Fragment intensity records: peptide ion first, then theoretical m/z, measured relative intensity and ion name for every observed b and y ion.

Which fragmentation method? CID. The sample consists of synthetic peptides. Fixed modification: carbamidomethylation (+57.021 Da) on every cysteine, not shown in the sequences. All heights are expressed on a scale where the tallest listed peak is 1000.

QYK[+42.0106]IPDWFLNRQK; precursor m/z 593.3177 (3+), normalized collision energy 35
"292.13","10" (b2)
"403.24","10" (y6²⁺)
"462.23","10" (b3)
"487.24","20" (b7²⁺)
"496.28","490" (y7²⁺)
"545.32","40" (y4)
"575.32","60" (b4)
"602.32","1000" (y9²⁺)
"658.40","320" (y5)
"743.91","120" (y11²⁺)
"787.40","20" (b6)
"805.47","10" (y6)
"816.42","10" (b12²⁺)
"825.44","20" (y12²⁺)

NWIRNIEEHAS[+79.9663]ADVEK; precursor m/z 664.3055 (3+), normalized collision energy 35
"276.16","10" (y2)
"375.22","60" (y3)
"463.75","10" (b7²⁺)
"468.69","30" (y8²⁺)
"490.25","10" (y4)
"533.22","30" (y9²⁺)
"561.29","30" (y5)
"570.31","40" (b4)
"596.80","70" (b9²⁺)
"597.74","30" (y10²⁺)
"632.32","1000" (b10²⁺)
"728.29","10" (y6)
"751.33","20" (b12²⁺)
"789.35","10" (y13²⁺)
"797.44","40" (b6)
"808.85","50" (b13²⁺)
"845.89","20" (y14²⁺)
"858.38","40" (b14²⁺)
"922.90","40" (b15²⁺)
"926.48","60" (b7)
"1055.53","50" (b8)